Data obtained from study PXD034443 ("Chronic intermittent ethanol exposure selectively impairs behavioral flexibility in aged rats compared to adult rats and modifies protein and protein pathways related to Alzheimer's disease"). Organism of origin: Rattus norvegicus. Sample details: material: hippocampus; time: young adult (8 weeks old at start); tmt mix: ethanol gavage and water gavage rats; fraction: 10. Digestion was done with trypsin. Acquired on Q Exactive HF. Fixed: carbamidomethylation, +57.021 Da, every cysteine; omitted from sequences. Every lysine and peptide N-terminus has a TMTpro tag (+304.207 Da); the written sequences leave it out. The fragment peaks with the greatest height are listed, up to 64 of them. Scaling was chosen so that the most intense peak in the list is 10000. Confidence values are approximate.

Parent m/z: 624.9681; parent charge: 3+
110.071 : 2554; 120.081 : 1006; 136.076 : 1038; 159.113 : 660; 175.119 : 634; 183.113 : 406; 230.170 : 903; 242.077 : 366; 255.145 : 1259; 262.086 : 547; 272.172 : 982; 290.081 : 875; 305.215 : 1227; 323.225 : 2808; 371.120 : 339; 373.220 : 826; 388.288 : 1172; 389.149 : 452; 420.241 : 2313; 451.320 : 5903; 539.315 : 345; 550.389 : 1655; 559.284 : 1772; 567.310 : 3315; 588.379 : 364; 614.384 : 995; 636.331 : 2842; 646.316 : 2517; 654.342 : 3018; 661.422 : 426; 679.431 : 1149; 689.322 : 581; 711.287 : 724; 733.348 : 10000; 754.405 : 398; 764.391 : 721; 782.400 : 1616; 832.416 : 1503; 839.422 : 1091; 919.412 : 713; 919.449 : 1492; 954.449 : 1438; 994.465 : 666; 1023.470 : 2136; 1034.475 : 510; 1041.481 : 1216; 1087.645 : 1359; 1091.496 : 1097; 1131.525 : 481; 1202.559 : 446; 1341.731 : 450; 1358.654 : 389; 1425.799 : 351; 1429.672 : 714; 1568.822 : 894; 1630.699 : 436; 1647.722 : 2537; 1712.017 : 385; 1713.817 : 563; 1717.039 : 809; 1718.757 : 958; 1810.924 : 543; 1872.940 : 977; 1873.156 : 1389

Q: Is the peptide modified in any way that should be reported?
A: None to report.

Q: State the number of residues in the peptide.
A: A total of 15 residues.

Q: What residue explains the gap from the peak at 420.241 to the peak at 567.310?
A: Taking the difference yields 147.069, in agreement with phenylalanine (F), residue mass 147.068.

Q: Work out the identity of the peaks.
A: 175.119 is y1+ | 272.172 is y2+ | 373.220 is y3+ | 559.284 is y5+ | 646.316 is y6+ | 733.348 is y7+ | 832.416 is y8+ | 919.449 is y9+ | 1034.475 is y10+ | 1091.496 is y11+ | 420.241 is b1+ | 567.310 is b2+ | 654.342 is b3+ | 782.400 is b4+ | 839.422 is b5+ | 954.449 is b6+ | 1041.481 is b7+ | 255.145 is y2-NH3+ | 636.331 is b3-H2O+ | 764.391 is b4-H2O+ | 1023.470 is b7-H2O+ | 539.315 is a2+ | 754.405 is a4+ | 120.081 is immonium F | 305.215 is tag ion

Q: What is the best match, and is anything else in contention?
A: DFSQGDSVSSGETPR
Match probability: 0.99